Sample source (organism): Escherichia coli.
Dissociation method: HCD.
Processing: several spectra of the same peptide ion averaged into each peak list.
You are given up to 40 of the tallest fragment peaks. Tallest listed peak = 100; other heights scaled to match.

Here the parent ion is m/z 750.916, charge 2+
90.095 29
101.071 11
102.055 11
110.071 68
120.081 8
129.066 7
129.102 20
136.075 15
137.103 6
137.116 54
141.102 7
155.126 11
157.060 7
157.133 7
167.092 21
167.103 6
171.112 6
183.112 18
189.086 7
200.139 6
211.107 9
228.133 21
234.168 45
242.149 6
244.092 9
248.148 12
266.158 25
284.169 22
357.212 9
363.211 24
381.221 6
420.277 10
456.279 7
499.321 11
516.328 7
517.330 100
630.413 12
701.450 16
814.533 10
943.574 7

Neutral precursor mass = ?
With 1.00728 as the proton mass, (m/z − 1.00728) × 2 = 1499.817 Da.

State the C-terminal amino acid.
K = lysine.

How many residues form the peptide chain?
13 residues in total.

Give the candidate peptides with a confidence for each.
INSNEELALPK[Label:13C(6)15N(2)]EK[Label:13C(6)15N(2)] (very high)

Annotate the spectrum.
Imm-E	102.06
y1-H2O	137.12
y1	155.13
a2	200.14
b2-NH3	211.11
b2	228.13
y2-H2O	266.16
y2	284.17
int(PK[Label:13C(6)15N(2)]E)	363.21
y3	420.28
y4-H2O	499.32
y4	517.33
y5	630.41
y6	701.45
y7	814.53
y8	943.57